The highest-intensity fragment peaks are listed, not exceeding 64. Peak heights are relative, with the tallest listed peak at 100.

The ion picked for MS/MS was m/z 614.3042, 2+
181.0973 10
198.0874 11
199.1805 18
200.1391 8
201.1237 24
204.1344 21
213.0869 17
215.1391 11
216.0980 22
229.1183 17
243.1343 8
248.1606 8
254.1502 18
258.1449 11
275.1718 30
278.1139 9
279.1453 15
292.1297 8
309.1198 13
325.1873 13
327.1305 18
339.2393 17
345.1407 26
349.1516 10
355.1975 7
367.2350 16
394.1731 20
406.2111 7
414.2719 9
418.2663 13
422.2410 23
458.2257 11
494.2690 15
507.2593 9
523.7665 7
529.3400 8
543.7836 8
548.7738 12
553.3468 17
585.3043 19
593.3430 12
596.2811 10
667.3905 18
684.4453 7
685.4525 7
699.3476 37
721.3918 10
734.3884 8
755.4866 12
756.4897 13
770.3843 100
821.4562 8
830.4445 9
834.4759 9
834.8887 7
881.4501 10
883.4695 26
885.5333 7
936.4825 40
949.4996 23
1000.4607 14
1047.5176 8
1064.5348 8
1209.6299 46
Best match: (ac)-STNLANYFAGK, 99%
PTMs: acetylation on the N-terminus
Chemical formula: C55H82N14O18
Theoretical neutral mass: 1226.5932 Da
Matched intensity: 34%
Bond coverage: 7 of 10
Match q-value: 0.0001
Protein match: Resistance to glucose repression protein 1 (REG1, Q00816)
Protein's organism: Saccharomyces cerevisiae
Annotation: 204.1344 (y2), 213.0869 (b2-H2O), 258.1449 (y3-NH3), 275.1718 (y3), 327.1305 (b3-H2O), 345.1407 (b3), 349.1516 (int. ANY), 422.2410 (y4), 458.2257 (b4), 585.3043 (y5), 699.3476 (y6), 770.3843 (y7), 883.4695 (y8)

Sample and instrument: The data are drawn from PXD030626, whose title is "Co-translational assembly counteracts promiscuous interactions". Organism(s): Saccharomyces cerevisiae. Sample details: material: affinity pull-down eluate. enzyme=trypsin. Run on Orbitrap Fusion Lumos. These are deconvoluted peaks, so an ion of higher charge, the precursor included, can appear at its 1+ m/z.